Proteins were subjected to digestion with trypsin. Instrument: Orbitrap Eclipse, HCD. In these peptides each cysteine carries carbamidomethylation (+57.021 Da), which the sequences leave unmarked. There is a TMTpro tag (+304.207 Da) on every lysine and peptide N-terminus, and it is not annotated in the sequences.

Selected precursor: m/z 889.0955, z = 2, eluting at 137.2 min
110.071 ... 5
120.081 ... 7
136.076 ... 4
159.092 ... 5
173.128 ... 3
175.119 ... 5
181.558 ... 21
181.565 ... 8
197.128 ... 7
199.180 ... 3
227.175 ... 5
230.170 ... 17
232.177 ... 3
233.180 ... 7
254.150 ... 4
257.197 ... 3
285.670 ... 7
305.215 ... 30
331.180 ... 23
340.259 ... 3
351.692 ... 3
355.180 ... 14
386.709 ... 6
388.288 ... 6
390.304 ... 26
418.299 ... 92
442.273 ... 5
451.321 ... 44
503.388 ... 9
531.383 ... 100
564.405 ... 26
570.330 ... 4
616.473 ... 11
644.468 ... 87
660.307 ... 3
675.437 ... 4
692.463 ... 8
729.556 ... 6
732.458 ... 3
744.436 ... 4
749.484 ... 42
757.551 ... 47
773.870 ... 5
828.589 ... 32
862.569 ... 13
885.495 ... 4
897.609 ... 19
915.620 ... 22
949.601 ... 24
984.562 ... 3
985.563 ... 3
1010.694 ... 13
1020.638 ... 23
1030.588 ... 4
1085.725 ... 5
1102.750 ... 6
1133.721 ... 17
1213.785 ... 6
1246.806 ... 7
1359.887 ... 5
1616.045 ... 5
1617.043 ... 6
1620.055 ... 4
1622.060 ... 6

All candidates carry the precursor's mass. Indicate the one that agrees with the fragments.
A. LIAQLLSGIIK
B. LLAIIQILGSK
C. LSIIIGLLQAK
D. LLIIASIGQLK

Best fit: D
b and y ions that find a matching peak: 7 for A, 7 for B, 3 for C and 18 for D.

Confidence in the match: 99%
Assignments: 199.18 internal LI-CO; 227.18 internal LI; 305.22 cleaved tag; 340.26 internal LII; 390.30 a1; 418.30 b1; 451.32 y1; 503.39 a2; 531.38 b2; 564.41 y2; 616.47 a3; 644.47 b3; 675.44 y3-NH3; 692.46 y3; 729.56 a4; 732.46 y4-NH3; 749.48 y4; 757.55 b4; 828.59 b5; 862.57 y5; 897.61 b6-H2O; 915.62 b6; 949.60 y6; 1010.69 b7-H2O; 1020.64 y7; 1085.73 b8; 1133.72 y8; 1213.79 b9; 1246.81 y9; 1359.89 y10